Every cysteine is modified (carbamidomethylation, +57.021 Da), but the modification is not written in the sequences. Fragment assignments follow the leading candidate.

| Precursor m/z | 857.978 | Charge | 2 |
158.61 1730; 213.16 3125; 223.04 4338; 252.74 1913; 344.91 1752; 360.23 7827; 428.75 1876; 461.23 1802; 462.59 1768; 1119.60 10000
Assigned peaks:
- y12, 1119.60
- b2 +LV, 213.16
- b3 +F, 360.23
Sequence: LVFVHGGGKEVTATATK
How sure: low
Measured neutral mass: 1713.941 Da

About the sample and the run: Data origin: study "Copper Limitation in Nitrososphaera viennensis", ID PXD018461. The sample analysed here came from Nitrososphaera viennensis EN76. Biomass filtered, bead-beating lysis, TRIzol protein extraction, methanol/acetone wash, in-solution Lys-C/trypsin digestion, desalting; 0.5 µg peptides on EASY-Spray C18, label-free DDA HCD on Q Exactive Plus. Enzymatic digestion was performed using trypsin. The mass spectrometer used for acquisition was Q Exactive Plus. Multiply charged fragments may be listed at their singly charged m/z, since the data were charge-deconvoluted.